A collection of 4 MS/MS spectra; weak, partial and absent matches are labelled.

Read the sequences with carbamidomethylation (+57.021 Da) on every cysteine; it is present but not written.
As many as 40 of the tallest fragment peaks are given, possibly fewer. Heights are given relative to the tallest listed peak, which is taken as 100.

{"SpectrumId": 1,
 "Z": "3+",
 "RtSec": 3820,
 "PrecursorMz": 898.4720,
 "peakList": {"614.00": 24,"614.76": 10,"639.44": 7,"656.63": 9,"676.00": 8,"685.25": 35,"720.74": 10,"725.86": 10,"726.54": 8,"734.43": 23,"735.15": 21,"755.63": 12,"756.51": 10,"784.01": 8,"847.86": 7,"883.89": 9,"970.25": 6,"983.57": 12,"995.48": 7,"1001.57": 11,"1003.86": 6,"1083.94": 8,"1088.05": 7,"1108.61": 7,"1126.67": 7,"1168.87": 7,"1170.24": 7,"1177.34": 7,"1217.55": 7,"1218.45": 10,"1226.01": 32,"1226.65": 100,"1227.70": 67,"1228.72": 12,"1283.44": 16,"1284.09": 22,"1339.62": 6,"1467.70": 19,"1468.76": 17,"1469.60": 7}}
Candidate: KEYVANEQYKDVPGAVFVQGNIPK (50%); alternatively KEYVANEQYKDVPGAVFVQGNLPK (50%)
Ions assigned for the first candidate: 614.00 (y12 2+), 676.00 (b11-H2O 2+), 685.25 (b11 2+), 720.74 (y14 2+), 734.43 (b12 2+), 755.63 (y7), 970.25 (b17 2+), 983.57 (y9-H2O), 995.48 (y18 2+), 1001.57 (y9), 1083.94 (b19 2+), 1088.05 (y20 2+), 1108.61 (b9-NH3), 1218.45 (y22 2+), 1226.01 (b22 2+), 1226.65 (y12), 1227.70 (y12 isotope), 1283.44 (y23 2+), 1467.70 (b12), 1468.76 (b12 isotope)

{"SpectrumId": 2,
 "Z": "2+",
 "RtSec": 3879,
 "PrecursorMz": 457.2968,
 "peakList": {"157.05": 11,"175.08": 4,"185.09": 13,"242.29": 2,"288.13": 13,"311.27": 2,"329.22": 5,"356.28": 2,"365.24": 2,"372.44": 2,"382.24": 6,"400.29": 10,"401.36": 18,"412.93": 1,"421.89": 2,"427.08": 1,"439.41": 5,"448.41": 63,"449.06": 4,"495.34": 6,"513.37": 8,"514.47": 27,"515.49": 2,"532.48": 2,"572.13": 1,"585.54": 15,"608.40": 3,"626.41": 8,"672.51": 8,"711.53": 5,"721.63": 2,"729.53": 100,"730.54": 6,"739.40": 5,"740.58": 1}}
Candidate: ALGSAILLR (50%); alternatively ALGSALLLR (50%)
Ions assigned for the first candidate: 157.05 (a2 or y1-H2O), 175.08 (y1), 185.09 (b2), 288.13 (y2), 311.27 (b4-H2O), 329.22 (b4), 356.28 (y7-H2O 2+), 382.24 (b5-H2O), 400.29 (b5), 401.36 (y3), 448.41 (p-H2O 2+), 495.34 (b6-H2O), 513.37 (b6), 514.47 (y4), 515.49 (y4 isotope), 585.54 (y5), 608.40 (b7-H2O), 626.41 (b7), 672.51 (y6), 721.63 (b8-H2O), 729.53 (y7), 730.54 (y7 isotope), 739.40 (b8), 740.58 (b8 isotope)

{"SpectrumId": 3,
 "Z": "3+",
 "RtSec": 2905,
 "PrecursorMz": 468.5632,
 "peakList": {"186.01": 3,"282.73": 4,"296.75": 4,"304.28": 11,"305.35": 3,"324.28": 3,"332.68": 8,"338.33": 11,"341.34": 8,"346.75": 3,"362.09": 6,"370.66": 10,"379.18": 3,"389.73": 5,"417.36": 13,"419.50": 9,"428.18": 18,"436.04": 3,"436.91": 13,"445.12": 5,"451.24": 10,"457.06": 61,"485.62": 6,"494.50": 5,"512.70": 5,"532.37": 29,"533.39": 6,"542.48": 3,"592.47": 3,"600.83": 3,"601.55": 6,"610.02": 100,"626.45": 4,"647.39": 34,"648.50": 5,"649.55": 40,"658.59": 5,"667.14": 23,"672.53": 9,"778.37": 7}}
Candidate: ANGRLNMDDLER (99%)
Monoisotopic mass: 1402.6623 Da | Protein's organism: Rhizobium leguminosarum
Ions assigned: 304.28 (y2), 324.28 (y5 2+), 370.66 (b7-H2O 2+ or b7-NH3 2+), 379.18 (b7 2+), 389.73 (y6 2+), 417.36 (y3), 428.18 (b8-H2O 2+ or b8-NH3 2+), 436.91 (b8 2+), 532.37 (y4), 533.39 (y4 isotope), 610.02 (y10 2+), 626.45 (b6), 647.39 (y5), 648.50 (y5 isotope), 667.14 (y11 2+), 778.37 (y6)

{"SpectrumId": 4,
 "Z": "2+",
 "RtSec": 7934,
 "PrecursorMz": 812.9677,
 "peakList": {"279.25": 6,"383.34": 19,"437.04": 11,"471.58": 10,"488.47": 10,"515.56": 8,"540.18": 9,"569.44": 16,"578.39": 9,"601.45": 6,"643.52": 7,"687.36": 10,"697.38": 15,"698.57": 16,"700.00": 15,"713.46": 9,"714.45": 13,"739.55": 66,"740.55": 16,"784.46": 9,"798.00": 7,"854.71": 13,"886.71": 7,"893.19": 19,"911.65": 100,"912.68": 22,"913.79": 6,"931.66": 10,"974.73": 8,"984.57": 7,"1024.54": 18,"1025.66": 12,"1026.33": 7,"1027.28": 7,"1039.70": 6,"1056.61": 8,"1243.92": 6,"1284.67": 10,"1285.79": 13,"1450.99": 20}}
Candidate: NIIFLLGDGLSVAHR (99%)
Monoisotopic mass: 1623.9097 Da | Protein's organism: Rhizobium leguminosarum
Ions assigned: 383.34 (y3), 488.47 (b4), 569.44 (y5), 601.45 (b5), 697.38 (b6-NH3), 714.45 (b6), 739.55 (y7), 740.55 (y7 isotope), 854.71 (y8), 886.71 (b8), 911.65 (y9), 912.68 (y9 isotope), 1024.54 (y10), 1025.66 (y10 isotope), 1039.70 (b10-NH3), 1056.61 (b10), 1284.67 (y12), 1285.79 (a13), 1450.99 (b14)

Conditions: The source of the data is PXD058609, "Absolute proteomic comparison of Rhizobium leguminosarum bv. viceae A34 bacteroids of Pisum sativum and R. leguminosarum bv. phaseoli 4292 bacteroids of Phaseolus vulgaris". Bacteroid proteomes of near isogenic Rhizobium leguminosarum strains were compared between pea nodules (bv. viciae A34) and common bean nodules (bv. phaseoli 4292). Absolute protein abundance was measured with a Hi3 spike-in standard, using three biological replicates each run three times. Recorded for this sample: material: root nodule bacteroids. The proteins were cleaved with trypsin. Which instrument and fragmentation? LTQ Orbitrap and CID. Expect fragment mass errors of up to 0.5 m/z.